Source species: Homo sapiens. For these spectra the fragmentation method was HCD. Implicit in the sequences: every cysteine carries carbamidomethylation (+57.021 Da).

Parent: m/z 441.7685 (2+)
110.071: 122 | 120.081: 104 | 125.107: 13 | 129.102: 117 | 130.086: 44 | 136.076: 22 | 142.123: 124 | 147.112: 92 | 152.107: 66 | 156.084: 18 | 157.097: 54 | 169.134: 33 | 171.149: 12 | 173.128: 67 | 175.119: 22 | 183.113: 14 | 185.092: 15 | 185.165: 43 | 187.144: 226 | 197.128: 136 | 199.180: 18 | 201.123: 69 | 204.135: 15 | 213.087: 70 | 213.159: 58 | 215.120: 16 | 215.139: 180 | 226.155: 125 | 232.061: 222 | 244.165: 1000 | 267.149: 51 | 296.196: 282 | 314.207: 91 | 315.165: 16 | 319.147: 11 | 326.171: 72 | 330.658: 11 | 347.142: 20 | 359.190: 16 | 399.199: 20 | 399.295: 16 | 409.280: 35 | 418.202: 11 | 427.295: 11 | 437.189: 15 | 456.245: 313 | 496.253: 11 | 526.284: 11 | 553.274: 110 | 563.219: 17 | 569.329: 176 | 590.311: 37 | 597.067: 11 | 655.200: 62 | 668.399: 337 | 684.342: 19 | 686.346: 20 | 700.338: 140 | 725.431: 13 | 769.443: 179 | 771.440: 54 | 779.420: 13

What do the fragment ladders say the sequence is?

The precursor, m/z 441.7685 with charge state 2+, has neutral mass 881.522 Da.

The y-ion series, read from the C-terminus, with a start of 19.018 (water plus a proton):
y1 147.112: +128.094 = K
y2 244.165: +97.053 = P
y3 359.190: +115.025 = D
y4 456.245: +97.055 = P
y5 569.329: +113.084 = L/I
y6 668.399: +99.070 = V
y7 769.443: +101.044 = T
The gap from the last y ion to the whole peptide (MH+) is 113.09, which corresponds to L/I

b series, N-terminal residue first, counted from a proton (1.007):
b2 215.139: +214.132 = a gap (could be L/I + T, in either order)
b3 314.207: +99.068 = V
b4 427.295: +113.088 = L/I

Calculated mass 881.522 Da; matched peptide LTVLPDPK. Note that the steps do not separate L from I.

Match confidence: high, 99%
What each peak is: 147.112: y1, 244.165: y2, 359.190: y3, 456.245: y4, 569.329: y5, 668.399: y6, 769.443: y7, 215.139: b2, 314.207: b3, 427.295: b4, 129.102: y1-H2O, 130.086: y1-NH3, 226.155: y2-H2O, 197.128: b2-H2O, 296.196: b3-H2O, 409.280: b4-H2O, 187.144: a2, 399.295: a4, 173.128: TV-CO internal, 183.113: TV-H2O internal, 185.092: PD-CO internal, 185.165: VL-CO internal, 201.123: TV internal, 213.087: PD internal, 213.159: VL internal, 326.171: LPD internal